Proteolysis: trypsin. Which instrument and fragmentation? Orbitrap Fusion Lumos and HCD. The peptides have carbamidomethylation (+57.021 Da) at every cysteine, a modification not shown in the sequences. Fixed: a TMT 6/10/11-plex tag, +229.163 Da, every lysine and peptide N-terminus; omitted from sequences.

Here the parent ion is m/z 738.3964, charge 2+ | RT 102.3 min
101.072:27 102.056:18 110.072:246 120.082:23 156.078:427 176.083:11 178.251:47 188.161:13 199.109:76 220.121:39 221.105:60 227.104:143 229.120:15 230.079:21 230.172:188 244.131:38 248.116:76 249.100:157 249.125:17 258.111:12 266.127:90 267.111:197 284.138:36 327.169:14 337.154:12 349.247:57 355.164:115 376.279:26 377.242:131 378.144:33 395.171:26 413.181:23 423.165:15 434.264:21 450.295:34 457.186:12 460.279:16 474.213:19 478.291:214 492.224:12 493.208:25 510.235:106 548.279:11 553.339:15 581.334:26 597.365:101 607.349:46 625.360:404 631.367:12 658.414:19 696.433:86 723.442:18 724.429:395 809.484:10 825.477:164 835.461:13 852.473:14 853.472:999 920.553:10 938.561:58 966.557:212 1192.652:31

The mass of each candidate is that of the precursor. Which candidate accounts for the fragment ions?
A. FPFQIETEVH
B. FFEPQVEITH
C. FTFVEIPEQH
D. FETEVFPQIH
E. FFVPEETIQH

Best fit: C

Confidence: confident
Fragment matches: 853.472 (b5) | 156.078 (y1) | 625.360 (b3) | 724.429 (b4) | 110.072 (immonium H) | 478.291 (b2) | 966.557 (b6) | 267.111 (y2-NH3) | 230.172 (tag ion) | 825.477 (a5) | 227.104 (int PE) | 377.242 (b1) | 355.164 (int PEQ) | 510.235 (y4) | 597.365 (a3) | 266.127 (y2-H2O) | 696.433 (a4) | 199.109 (int PE-CO) | 938.561 (a6) | 349.247 (a1) | 607.349 (b3-H2O) | 284.138 (y2) | 450.295 (a2) | 1192.652 (b8) | 101.072 (immonium Q) | 395.171 (y3-H2O) | 493.208 (y4-NH3) | 120.082 (immonium F) | 413.181 (y3) | 102.056 (immonium E) | 249.125 (int TF) | 460.279 (b2-H2O) | 229.120 (int VE) | 835.461 (b5-H2O) | 492.224 (y4-H2O) | 337.154 (int PEQ-H2O) | 258.111 (int EQ)